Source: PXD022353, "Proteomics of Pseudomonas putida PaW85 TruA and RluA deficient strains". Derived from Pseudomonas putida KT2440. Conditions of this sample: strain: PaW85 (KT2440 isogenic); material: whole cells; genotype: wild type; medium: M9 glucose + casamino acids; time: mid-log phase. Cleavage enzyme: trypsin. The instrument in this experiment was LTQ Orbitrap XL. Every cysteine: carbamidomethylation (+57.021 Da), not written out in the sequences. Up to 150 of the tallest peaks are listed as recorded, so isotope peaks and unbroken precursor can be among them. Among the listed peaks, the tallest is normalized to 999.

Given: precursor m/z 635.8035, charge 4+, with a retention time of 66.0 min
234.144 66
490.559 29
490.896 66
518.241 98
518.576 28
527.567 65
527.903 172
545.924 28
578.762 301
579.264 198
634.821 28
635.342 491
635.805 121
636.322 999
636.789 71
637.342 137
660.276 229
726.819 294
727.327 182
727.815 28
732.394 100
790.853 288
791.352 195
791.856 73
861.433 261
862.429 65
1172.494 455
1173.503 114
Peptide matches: {"MREQDYAVHHGQQVEQQEISK": "90%"}
PTMs: none | Bonds covered: 6 of 20 | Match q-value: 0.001 | From protein: Substrate or modulator of FtsH-mediated proteolysis (yccA, Q88FU2) | Observed mass: 2539.185 Da
Identified fragments: 234.144 y2+; 527.567 b13+++; 635.805 p++++; 660.276 b5+; 726.819 b12++; 727.327 b12++ M+1; 732.394 y6+; 790.853 b13++; 791.352 b13++ M+1; 791.856 b13++ M+2; 861.433 y7+